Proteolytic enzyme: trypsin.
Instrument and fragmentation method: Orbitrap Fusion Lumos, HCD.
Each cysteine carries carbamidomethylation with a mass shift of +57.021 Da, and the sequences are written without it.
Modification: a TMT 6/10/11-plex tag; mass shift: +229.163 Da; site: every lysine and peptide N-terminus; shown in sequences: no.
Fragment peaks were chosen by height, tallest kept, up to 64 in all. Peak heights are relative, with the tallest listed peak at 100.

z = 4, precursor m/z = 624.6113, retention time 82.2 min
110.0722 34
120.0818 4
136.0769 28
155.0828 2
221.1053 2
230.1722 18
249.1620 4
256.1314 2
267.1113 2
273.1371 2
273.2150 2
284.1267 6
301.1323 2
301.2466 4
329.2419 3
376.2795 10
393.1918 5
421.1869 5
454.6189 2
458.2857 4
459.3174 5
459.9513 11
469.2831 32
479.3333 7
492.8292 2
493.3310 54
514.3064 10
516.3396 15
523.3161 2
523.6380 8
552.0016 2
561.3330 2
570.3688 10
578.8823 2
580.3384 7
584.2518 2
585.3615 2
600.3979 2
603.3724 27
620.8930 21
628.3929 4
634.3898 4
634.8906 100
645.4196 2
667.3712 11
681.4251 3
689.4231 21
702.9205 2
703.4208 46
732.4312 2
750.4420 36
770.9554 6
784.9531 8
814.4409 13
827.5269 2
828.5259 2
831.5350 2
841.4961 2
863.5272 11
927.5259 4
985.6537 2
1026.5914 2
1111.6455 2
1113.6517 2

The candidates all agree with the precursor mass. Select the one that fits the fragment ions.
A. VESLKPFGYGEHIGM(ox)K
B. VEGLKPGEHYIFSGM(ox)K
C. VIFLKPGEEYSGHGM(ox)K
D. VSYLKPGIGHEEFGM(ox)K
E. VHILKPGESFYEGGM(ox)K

Answer: B (VEGLKPGEHYIFSGM(ox)K).

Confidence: near certain, 99%
Labelled peaks: imm H = 110.07 | imm F = 120.08 | imm Y = 136.08 | int PG = 155.08 | whole tag = 230.17 | int EH = 267.11 | int HY-CO = 273.14 | int PGE = 284.13 | int HY = 301.13 | a1 = 301.25 | b1 = 329.24 | y1 = 376.28 | int PGEH = 421.19 | b2 = 458.29 | y2-CH4SO = 459.32 | b9^3 = 469.28 | b5^2 = 493.33 | y3-CH4SO = 516.34 | y2 = 523.32 | b10^3 = 523.64 | b11^3 = 561.33 | b7^2 = 570.37 | y3 = 580.34 | int PGEHY = 584.25 | a4 = 600.40 | y4-CH4SO = 603.37 | b4 = 628.39 | b8^2 = 634.89 | y4 = 667.37 | b9^2 = 703.42 | y5-CH4SO = 750.44 | b10^2 = 784.95 | y5 = 814.44 | b11^2 = 841.50 | y6-CH4SO = 863.53 | y6 = 927.53 | b5 = 985.65 | y7-CH4SO = 1026.59